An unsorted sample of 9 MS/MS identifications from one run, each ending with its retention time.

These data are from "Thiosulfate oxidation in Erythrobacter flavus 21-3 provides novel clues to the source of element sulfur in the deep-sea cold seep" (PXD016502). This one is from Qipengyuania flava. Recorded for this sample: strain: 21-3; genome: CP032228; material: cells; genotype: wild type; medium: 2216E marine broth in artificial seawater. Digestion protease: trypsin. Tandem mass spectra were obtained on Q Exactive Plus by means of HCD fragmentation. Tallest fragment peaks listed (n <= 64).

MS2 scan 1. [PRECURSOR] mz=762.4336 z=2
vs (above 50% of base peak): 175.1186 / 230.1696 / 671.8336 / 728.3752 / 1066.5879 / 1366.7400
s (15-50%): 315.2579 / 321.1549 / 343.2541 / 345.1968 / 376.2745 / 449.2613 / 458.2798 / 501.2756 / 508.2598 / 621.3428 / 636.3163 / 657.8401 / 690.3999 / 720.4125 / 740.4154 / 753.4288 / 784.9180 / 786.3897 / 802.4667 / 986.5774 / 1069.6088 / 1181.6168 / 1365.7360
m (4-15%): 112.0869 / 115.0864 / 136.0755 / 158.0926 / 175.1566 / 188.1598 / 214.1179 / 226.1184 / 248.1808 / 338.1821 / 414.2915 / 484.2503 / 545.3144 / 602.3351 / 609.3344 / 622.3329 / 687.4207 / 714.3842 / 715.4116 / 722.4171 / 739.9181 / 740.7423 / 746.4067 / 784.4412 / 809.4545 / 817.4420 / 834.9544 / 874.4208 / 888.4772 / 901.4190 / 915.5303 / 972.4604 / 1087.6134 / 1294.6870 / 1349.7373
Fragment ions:
- y1 +R, 175.1186
- y2 +Y, 338.1821
- y5 +ATV, 609.3344
- y6 +I, 722.4171
- y7 +S, 809.4545
- y10 +SGI, 1066.5879
- y11 +D, 1181.6168
- b1 +(tmt)-I, 343.2541
- b2 +D, 458.2798
- b3 +S, 545.3144
- b4 +G, 602.3351
- b5 +I, 715.4116
- b7 +SI, 915.5303
- b8 +A, 986.5774
- b9 +T, 1087.6134
- b11 +VY, 1349.7373
- y1-NH3, 158.0926
- y2-NH3, 321.1549
- b6-H2O, 784.4412
- b9-H2O, 1069.6088
- a1, 315.2579
- a5, 687.4207
- p-H2O^2, 753.4288
- imm R-NH3, 112.0869
- imm Y, 136.0755
- cleaved tag, 230.1696
Likeliest peptide: (tmt)-IDSGISIATVYR
Est. probability: 0.99
Eluted at 23.9 min

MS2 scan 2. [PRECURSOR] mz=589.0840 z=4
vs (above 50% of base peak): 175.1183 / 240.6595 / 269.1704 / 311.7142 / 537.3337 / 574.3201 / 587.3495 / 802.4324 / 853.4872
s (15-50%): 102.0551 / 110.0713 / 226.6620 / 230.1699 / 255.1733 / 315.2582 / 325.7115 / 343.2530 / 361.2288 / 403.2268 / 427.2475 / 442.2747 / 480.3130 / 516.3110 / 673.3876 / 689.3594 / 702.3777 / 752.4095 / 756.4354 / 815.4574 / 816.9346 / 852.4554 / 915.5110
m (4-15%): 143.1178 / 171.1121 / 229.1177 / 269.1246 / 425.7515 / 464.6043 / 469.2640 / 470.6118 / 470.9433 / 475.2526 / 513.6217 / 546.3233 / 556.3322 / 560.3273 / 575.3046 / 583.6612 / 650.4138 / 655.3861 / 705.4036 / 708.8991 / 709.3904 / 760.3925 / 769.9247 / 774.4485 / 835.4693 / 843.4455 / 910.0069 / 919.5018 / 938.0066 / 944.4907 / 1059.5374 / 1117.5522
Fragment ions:
- y1 +R, 175.1183
- y3 +VE, 403.2268
- y4 +I, 516.3110
- y5 +A, 587.3495
- y6 +D, 702.3777
- y7 +L, 815.4574
- y8 +E, 944.4907
- y9 +D, 1059.5374
- y10^2 +K(tmt), 708.8991
- y11^2 +S, 752.4095
- y12^2 +E, 816.9346
- y13^2 +A, 852.4554
- b1 +(tmt)-I, 343.2530
- b2 +H, 480.3130
- b2^2, 240.6595
- b3 +G, 537.3337
- b3^2, 269.1704
- b4 +L, 650.4138
- b4^2, 325.7115
- b5^2 +A, 361.2288
- b6^2 +E, 425.7515
- b7^2 +S, 469.2640
- b9^2 +K(tmt)D, 705.4036
- b9^3, 470.6118
- b10^2 +E, 769.9247
- b10^3, 513.6217
- b13^2 +LDA, 919.5018
- y13-H2O^2, 843.4455
- a1, 315.2582
- internal GL-CO, 143.1178
- internal GL, 171.1121
- internal LD, 229.1177
- internal ESK(tmt)D, 689.3594
- imm E, 102.0551
- imm H, 110.0713
- cleaved tag, 230.1699
- b9^3 M+1, 470.9433
Likeliest peptide: (tmt)-IHGLAESK(tmt)DELDAIVER
Est. probability: 0.99
Eluted at 24.0 min

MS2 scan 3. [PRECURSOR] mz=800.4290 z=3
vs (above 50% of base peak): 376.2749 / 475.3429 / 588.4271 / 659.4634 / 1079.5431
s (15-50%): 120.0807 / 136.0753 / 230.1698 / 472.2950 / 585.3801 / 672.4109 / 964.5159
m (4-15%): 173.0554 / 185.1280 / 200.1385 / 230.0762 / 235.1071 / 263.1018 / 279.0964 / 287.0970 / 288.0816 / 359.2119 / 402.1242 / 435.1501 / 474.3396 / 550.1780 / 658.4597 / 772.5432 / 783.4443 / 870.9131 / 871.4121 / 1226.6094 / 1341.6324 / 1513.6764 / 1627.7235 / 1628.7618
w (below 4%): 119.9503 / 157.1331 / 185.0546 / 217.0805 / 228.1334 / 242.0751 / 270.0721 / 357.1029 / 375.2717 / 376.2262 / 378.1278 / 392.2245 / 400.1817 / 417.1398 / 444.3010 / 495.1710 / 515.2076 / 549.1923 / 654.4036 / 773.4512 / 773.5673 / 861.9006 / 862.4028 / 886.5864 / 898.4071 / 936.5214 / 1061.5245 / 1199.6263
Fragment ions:
- y1 +K(tmt), 376.2749
- y2 +V, 475.3429
- y3 +I, 588.4271
- y4 +A, 659.4634
- y5 +I, 772.5432
- y6 +N, 886.5864
- b1 +(tmt)-E, 359.2119
- b2 +L, 472.2950
- b3 +L, 585.3801
- b4 +S, 672.4109
- b6 +EY, 964.5159
- b7 +D, 1079.5431
- b8 +F, 1226.6094
- b9 +D, 1341.6324
- b11 +GD, 1513.6764
- b12 +N, 1627.7235
- b4-H2O, 654.4036
- b5-H2O, 783.4443
- b7-H2O, 1061.5245
- a2, 444.3010
- a6, 936.5214
- internal IA-CO, 157.1331
- internal DG, 173.0554
- internal IA, 185.1280
- internal NI-CO, 200.1385
- internal SE, 217.0805
- internal NI, 228.1334
- internal DN, 230.0762
- internal DF-CO, 235.1071
- internal DF, 263.1018
- internal YD, 279.0964
- internal GDN, 287.0970
- internal DGD, 288.0816
- internal DFD, 378.1278
- internal GDNI, 400.1817
- internal DGDN, 402.1242
- internal DFDG, 435.1501
- internal SEYD, 495.1710
- imm F, 120.0807
- imm Y, 136.0753
- cleaved tag, 230.1698
Likeliest peptide: (tmt)-ELLSEYDFDGDNIAIVK(tmt)
Est. probability: 0.99
Eluted at 29.6 min

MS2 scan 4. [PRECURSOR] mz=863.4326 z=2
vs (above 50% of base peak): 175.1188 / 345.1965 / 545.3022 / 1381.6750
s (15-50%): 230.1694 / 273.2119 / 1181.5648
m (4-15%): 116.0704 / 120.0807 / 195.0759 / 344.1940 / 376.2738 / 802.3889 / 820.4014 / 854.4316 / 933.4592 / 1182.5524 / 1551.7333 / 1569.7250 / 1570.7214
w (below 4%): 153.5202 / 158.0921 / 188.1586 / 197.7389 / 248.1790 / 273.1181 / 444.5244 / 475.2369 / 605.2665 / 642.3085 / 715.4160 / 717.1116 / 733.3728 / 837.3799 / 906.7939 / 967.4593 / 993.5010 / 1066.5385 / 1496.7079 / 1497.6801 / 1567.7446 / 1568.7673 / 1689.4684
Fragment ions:
- y1 +R, 175.1188
- y5, 545.3022
- y9, 993.5010
- y13, 1381.6750
- b1 +(tmt)-D, 345.1965
- b5, 733.3728
- b6 +S, 820.4014
- b8 +FV, 1066.5385
- b9 +D, 1181.5648
- y1-NH3, 158.0921
- y2-NH3, 273.1181
- b6-H2O, 802.3889
- p-H2O^2, 854.4316
- imm F, 120.0807
- cleaved tag, 230.1694
Likeliest peptide: (tmt)-DPSGFSFVDLAADR
Est. probability: 0.99
Eluted at 28.2 min

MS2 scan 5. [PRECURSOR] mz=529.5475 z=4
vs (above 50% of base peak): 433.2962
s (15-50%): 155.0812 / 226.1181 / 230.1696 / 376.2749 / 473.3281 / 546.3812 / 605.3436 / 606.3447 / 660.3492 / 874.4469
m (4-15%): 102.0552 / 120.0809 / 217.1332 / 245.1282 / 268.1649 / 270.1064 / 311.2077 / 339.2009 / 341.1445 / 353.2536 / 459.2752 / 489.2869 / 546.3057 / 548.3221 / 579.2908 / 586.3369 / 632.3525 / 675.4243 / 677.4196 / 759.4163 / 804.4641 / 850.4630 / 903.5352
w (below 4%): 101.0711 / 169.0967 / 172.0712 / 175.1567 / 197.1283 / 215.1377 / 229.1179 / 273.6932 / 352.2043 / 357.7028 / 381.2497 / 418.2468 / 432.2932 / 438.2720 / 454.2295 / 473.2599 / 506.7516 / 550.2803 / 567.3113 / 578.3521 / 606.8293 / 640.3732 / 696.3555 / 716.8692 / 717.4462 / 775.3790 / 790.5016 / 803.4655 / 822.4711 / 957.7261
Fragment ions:
- y1 +K(tmt), 376.2749
- y2 +G, 433.2962
- y3 +I, 546.3812
- y3^2, 273.6932
- y4 +E, 675.4243
- y5 +E, 804.4641
- y6 +V, 903.5352
- b2 +(tmt)-TS, 418.2468
- b3 +A, 489.2869
- b4 +G, 546.3057
- b5 +N, 660.3492
- b6 +V, 759.4163
- b7 +D, 874.4469
- a5, 632.3525
- internal PG, 155.0812
- internal GN, 172.0712
- internal PGA, 226.1181
- internal VE, 229.1179
- internal DPG, 270.1064
- internal PGAL, 339.2009
- internal DPGA, 341.1445
- internal PGALV, 438.2720
- internal PGALVE, 567.3113
- imm E, 102.0552
- cleaved tag, 230.1696
Likeliest peptide: (tmt)-TSAGNVDPGALVEEIGK(tmt)
Est. probability: 0.99
Eluted at 26.7 min

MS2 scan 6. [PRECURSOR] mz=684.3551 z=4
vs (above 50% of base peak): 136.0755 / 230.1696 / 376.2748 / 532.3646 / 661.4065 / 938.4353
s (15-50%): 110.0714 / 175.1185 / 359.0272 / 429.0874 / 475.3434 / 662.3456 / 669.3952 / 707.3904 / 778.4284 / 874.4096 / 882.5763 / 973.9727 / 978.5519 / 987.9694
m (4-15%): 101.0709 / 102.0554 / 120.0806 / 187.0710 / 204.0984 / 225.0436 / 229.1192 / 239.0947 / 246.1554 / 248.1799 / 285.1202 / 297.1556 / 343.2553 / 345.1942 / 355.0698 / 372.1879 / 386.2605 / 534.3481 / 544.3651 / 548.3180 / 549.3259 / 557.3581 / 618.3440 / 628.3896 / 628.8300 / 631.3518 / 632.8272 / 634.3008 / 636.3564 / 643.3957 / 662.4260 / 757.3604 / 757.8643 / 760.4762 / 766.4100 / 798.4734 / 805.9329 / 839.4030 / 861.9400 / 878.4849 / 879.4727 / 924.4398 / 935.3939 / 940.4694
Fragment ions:
- y1 +K(tmt), 376.2748
- y2 +V, 475.3434
- y3 +G, 532.3646
- y4 +E, 661.4065
- y5 +V, 760.4762
- y13^2, 861.9400
- b2 +(tmt)-GV, 386.2605
- b3 +Y, 549.3259
- b4 +S, 636.3564
- b5 +A, 707.3904
- b6 +A, 778.4284
- b12^2, 757.3604
- b14^2 +YA, 874.4096
- b15^2 +Q, 938.4353
- b16^2 +V, 987.9694
- y4-H2O, 643.3957
- b4-H2O, 618.3440
- internal AD, 187.0710
- internal VE, 229.1192
- imm Q, 101.0709
- imm E, 102.0554
- imm Y, 136.0755
- cleaved tag, 230.1696
- b12^2 M+1, 757.8643
Likeliest peptide: (tmt)-GVYSAAYADDDRYAQVVEGVK(tmt)
Est. probability: 0.99
Eluted at 22.8 min

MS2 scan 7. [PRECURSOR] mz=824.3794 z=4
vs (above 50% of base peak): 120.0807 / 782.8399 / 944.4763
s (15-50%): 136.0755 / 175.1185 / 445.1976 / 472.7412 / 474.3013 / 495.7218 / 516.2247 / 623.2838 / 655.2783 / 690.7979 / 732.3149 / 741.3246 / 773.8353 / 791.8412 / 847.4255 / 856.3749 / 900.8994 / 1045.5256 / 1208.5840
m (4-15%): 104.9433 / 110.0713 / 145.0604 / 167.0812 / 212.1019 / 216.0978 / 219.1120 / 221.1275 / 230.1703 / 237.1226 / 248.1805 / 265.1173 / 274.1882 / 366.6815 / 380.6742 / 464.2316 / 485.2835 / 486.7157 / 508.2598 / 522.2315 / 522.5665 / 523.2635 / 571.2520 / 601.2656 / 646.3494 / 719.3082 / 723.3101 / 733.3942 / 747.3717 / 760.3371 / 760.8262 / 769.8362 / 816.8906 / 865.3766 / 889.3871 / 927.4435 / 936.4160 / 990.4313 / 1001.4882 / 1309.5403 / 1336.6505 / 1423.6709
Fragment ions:
- y1 +R, 175.1185
- y2 +V, 274.1882
- y4 +TV, 474.3013
- y6 +GD, 646.3494
- y8 +NS, 847.4255
- y9 +P, 944.4763
- y9^2, 472.7412
- y10 +T, 1045.5256
- y10^2, 523.2635
- y11 +Y, 1208.5840
- y13 +GA, 1336.6505
- y14 +S, 1423.6709
- b2 +(tmt)-YD, 508.2598
- b3 +D, 623.2838
- b4 +H, 760.3371
- b4^2, 380.6742
- b5 +E, 889.3871
- b5^2, 445.1976
- b6 +T, 990.4313
- b6^2, 495.7218
- b9 +FGD, 1309.5403
- b9^2, 655.2783
- b10^2 +A, 690.7979
- b11^2 +T, 741.3246
- b12^2 +T, 791.8412
- b13^2 +F, 865.3766
- b14^2 +A, 900.8994
- b15^2 +A, 936.4160
- y9-NH3, 927.4435
- y9-NH3^2, 464.2316
- b6-H2O^2, 486.7157
- b11-H2O^2, 732.3149
- b12-H2O^2, 782.8399
- b13-H2O^2, 856.3749
- internal SG, 145.0604
- internal PN, 212.1019
- internal ASG, 216.0978
- internal FA, 219.1120
- internal YT-CO, 237.1226
- internal YT, 265.1173
- imm H, 110.0713
- imm F, 120.0807
- imm Y, 136.0755
- cleaved tag, 230.1703
Likeliest peptide: (tmt)-YDDHETFGDATTFAASGAYTPNSGDTVVR
Est. probability: 0.99
Eluted at 22.1 min

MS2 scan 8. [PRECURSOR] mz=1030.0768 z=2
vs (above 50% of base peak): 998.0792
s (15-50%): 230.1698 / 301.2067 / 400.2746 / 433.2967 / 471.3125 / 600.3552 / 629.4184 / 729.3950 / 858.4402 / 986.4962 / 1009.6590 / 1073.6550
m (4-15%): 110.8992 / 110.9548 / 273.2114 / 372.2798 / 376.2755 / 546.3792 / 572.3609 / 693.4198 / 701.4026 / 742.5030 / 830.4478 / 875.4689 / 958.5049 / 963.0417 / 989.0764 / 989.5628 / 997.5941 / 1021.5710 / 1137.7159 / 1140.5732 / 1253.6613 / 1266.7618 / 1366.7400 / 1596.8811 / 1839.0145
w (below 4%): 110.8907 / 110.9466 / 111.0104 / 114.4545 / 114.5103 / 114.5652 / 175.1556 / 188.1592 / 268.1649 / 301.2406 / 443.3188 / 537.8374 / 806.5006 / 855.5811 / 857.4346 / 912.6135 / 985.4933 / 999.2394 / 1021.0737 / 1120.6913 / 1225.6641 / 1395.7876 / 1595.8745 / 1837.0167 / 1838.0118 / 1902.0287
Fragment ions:
- y1 +K(tmt), 376.2755
- y2 +G, 433.2967
- y3 +L, 546.3792
- y4 +M(ox), 693.4198
- y5 +I, 806.5006
- y8 +PGL, 1073.6550
- y13^2, 830.4478
- b1 +(tmt)-A, 301.2067
- b2 +V, 400.2746
- b3 +A, 471.3125
- b4 +E, 600.3552
- b5 +E, 729.3950
- b6 +E, 858.4402
- b7 +Q, 986.4962
- b9 +PG, 1140.5732
- b10 +L, 1253.6613
- b11 +I, 1366.7400
- y4-CH4SO, 629.4184
- y5-CH4SO, 742.5030
- y6-CH4SO, 855.5811
- y7-CH4SO, 912.6135
- y8-CH4SO, 1009.6590
- y9-CH4SO, 1137.7159
- y10-CH4SO, 1266.7618
- y13-CH4SO, 1595.8745
- a1, 273.2114
- a2, 372.2798
- a3, 443.3188
- a4, 572.3609
- a5, 701.4026
- a7, 958.5049
- a10, 1225.6641
- p-CH4SO^2, 998.0792
- p-H2O^2, 1021.0737
- p-NH3^2, 1021.5710
- internal PGL, 268.1649
- cleaved tag, 230.1698
- y13-CH4SO M+1, 1596.8811
Likeliest peptide: (tmt)-AVAEEEQPGLIM(ox)LGK(tmt)
Est. probability: 0.99
Eluted at 22.7 min

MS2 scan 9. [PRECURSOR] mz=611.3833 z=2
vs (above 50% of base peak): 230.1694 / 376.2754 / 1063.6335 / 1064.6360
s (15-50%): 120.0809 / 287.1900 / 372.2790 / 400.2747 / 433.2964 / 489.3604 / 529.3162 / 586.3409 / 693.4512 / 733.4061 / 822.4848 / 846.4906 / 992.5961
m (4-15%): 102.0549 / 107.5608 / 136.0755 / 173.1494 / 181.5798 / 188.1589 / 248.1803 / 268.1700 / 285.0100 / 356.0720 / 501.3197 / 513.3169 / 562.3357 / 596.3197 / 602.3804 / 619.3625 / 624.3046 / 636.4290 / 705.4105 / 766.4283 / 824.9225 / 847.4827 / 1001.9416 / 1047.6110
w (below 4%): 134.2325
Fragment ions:
- y1 +K(tmt), 376.2754
- y2 +L, 489.3604
- y3 +F, 636.4290
- y4 +G, 693.4512
- y5 +E, 822.4848
- b1 +(tmt)-G, 287.1900
- b2 +I, 400.2747
- b3 +E, 529.3162
- b4 +G, 586.3409
- b5 +F, 733.4061
- b6 +L, 846.4906
- a2, 372.2790
- a3, 501.3197
- a5, 705.4105
- p-H2O^2, 602.3804
- imm E, 102.0549
- imm F, 120.0809
- cleaved tag, 230.1694
Likeliest peptide: (tmt)-GIEGFLK(tmt)
Est. probability: 0.99
Eluted at 24.9 min